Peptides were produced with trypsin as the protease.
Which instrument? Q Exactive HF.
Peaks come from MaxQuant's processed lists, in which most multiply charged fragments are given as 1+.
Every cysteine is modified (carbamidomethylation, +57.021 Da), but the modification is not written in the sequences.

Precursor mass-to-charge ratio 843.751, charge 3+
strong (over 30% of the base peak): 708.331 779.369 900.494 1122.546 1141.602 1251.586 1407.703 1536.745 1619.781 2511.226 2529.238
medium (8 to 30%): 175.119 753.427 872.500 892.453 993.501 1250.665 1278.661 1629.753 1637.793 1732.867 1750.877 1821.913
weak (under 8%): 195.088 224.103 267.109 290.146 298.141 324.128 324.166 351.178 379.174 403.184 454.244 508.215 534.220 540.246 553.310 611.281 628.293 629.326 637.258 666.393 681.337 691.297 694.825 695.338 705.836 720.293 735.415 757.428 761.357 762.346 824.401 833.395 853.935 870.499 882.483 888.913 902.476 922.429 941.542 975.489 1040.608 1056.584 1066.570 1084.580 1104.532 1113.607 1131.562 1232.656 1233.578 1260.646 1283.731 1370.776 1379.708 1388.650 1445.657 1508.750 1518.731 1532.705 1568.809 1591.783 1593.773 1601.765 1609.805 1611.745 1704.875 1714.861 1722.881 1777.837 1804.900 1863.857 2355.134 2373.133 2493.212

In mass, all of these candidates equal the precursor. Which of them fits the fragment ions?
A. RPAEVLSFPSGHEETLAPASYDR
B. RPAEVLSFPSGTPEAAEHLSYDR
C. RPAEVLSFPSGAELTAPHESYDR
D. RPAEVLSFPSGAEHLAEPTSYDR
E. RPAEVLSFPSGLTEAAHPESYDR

A: RPAEVLSFPSGHEETLAPASYDR. For the b and y ions, the match counts are 32 for A, 19 for B, 19 for C, 19 for D and 19 for E.

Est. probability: 99%
Peak annotations: {"precursor": 2529.24, "y6": 708.33, "y10": 1122.55, "b11": 1141.60, "y7": 779.37, "b15-18": 1619.78, "b14": 1536.75, "y11": 1251.59, "b8": 900.49, "b13": 1407.70, "y9": 993.50, "b12": 1278.66, "b15": 1637.79, "y8": 892.45, "a12": 1250.67, "y15": 1629.75, "b17": 1821.91, "a8": 872.50, "y1": 175.12, "b16-18": 1732.87, "b16": 1750.88, "b7": 753.43, "b10": 1084.58, "a13": 1379.71, "y14": 1532.71, "y13": 1445.66, "b6": 666.39, "a11": 1113.61, "b7-18": 735.42, "y11-18": 1233.58, "y12(2+)": 694.83, "a14": 1508.75, "b14-18": 1518.73, "y10-18": 1104.53, "a16": 1722.88, "b8-18": 882.48, "y15-18": 1611.75, "b5": 553.31, "b17-17": 1804.90, "y5": 611.28, "a15": 1609.81, "int PSGHE": 508.22, "b12-18": 1260.65, "int HE": 267.11, "b10-18": 1066.57, "y12": 1388.65, "a10": 1056.58, "int PSGHEE": 637.26, "b4": 454.24, "y4": 540.25, "b22": 2355.13, "int PASYD": 534.22, "int GH": 195.09, "y22": 2373.13, "y7-17": 762.35, "int PSGH": 379.17, "y7-18": 761.36, "y9-18": 975.49, "y2": 290.15, "int GHE": 324.13, "y16(2+)": 888.91, "int PAE": 298.14, "y17": 1863.86}